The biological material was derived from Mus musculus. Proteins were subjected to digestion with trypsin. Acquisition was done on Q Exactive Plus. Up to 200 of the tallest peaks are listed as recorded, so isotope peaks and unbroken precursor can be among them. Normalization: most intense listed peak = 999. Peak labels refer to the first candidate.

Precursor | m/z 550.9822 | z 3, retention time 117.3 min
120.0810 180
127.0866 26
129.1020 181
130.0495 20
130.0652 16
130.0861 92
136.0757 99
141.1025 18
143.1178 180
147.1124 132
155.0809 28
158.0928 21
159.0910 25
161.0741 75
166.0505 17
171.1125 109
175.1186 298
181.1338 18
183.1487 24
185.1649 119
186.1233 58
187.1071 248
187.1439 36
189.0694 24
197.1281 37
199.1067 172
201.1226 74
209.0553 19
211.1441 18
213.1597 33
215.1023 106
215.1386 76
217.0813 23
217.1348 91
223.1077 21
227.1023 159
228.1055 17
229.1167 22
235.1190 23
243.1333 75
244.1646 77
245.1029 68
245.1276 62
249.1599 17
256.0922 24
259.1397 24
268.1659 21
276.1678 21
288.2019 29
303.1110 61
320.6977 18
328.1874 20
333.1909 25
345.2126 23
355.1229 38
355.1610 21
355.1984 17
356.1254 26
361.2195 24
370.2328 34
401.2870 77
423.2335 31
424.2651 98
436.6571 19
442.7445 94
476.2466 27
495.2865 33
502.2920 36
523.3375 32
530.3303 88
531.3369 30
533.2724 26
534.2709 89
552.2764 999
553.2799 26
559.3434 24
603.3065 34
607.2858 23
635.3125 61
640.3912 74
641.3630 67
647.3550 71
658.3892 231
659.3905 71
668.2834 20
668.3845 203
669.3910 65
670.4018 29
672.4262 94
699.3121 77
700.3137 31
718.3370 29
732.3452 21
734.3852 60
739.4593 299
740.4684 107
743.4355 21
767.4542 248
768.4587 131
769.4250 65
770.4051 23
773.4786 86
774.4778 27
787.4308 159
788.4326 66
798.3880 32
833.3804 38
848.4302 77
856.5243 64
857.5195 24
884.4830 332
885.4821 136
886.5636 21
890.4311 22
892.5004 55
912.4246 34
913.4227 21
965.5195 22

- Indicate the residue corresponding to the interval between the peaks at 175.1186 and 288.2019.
  Observed 113.0833, residue mass 113.0841, matched to leucine or isoleucine (L/I).

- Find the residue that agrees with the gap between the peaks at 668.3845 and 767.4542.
  Peak-to-peak difference 99.0697; matches valine (V), residue mass 99.0684.

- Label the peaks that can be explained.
  120.0810 -> F immonium; 127.0866 -> a2; 155.0809 -> b2; 158.0928 -> y1-NH3; 175.1186 -> y1; 268.1659 -> b3; 288.2019 -> y2; 355.1610 -> internal PEQ; 401.2870 -> y3; 424.2651 -> b4; 442.7445 -> y7++; 530.3303 -> y4; 531.3369 -> y4 isotope; 640.3912 -> a6; 641.3630 -> y5-NH3; 658.3892 -> y5; 659.3905 -> y5 isotope; 668.3845 -> b6; 669.3910 -> b6 isotope; 739.4593 -> a7; 740.4684 -> a7 isotope; 767.4542 -> b7; 768.4587 -> b7 isotope; 769.4250 -> y6-H2O; 770.4051 -> y6-NH3; 787.4308 -> y6; 788.4326 -> y6 isotope; 884.4830 -> y7; 885.4821 -> y7 isotope

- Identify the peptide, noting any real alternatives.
  GPLRPFVPEQELLR (99%)

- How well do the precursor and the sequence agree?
  The m/z should be 550.9824 in theory, so the error is -0.3 ppm.